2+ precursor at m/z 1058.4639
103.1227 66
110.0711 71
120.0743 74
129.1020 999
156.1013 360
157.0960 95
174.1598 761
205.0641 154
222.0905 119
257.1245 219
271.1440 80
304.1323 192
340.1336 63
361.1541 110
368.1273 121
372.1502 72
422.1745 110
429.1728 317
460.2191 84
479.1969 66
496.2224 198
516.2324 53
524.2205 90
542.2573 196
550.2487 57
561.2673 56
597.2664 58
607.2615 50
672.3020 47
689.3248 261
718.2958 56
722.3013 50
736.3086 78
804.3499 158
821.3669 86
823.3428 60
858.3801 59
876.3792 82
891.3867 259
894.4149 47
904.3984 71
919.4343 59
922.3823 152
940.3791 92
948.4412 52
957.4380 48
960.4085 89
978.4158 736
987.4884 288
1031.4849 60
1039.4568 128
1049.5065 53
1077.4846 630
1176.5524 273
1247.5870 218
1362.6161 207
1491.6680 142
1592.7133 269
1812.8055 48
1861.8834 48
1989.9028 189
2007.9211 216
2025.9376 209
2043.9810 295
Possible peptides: {"GVM[Oxidation]GYTEDAVVSSDFLGDTH": "near certain"}
Mods: oxidation on M3 | Bond coverage: 17 of 19 | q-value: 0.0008 | Neutral mass: 2114.913 Da | Order not shown by the fragments: G1-V2, T19-H20
Annotated peaks: Imm-H = 110.0711; a2 = 129.1020; b2 = 157.0960; internal M[Oxidation]G = 205.0641; y2 = 257.1245; b3 = 304.1323; b4 = 361.1541; internal M[Oxidation]GY = 368.1273; y3 = 372.1502; y4 = 429.1728; b5-CH4SO = 460.2191; a5 = 496.2224; b5 = 524.2205; y5 = 542.2573; b6-CH4SO = 561.2673; b6-H2O = 607.2615; y6 = 689.3248; b7-H2O = 736.3086; y7 = 804.3499; b9-CH4SO = 876.3792; y8 = 891.3867; b9 = 940.3791; y9-H2O = 960.4085; y9 = 978.4158; b10 = 1039.4568; y10 = 1077.4846; y11 = 1176.5524; y12 = 1247.5870; y13 = 1362.6161; y14 = 1491.6680; y15 = 1592.7133; y17 = 1812.8055

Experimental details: Digestion: trypsin.